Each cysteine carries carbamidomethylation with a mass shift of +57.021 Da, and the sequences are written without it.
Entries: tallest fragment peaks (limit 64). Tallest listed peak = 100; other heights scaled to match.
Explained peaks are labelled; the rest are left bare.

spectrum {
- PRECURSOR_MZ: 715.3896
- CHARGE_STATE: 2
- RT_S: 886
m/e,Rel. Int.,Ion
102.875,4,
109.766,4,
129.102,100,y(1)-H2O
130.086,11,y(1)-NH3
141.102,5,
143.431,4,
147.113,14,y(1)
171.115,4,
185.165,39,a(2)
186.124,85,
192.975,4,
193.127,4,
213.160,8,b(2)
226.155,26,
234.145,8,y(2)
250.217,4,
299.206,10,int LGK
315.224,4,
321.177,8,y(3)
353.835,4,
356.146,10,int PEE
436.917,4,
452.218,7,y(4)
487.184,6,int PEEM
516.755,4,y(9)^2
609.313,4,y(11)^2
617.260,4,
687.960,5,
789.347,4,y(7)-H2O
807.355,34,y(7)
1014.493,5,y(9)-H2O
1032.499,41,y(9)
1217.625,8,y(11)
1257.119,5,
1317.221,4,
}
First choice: VLGKPKPEEMSSK - 99%
Formula: C62H108N16O20S
Monoisotopic mass: 1428.7647 Da
Error: -0.0 ppm
Explained intensity: 65%
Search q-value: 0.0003
Protein's organism: Mus musculus
Order not fixed by the main ion series: V1-L2, G3-K4, P5-K6, P7-E9

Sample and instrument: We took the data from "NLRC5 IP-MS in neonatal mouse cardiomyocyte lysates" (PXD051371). This one is from Mus musculus. Peptides were produced with trypsin as the protease. For these measurements the instrument was Q Exactive HF and fragmentation was done by HCD.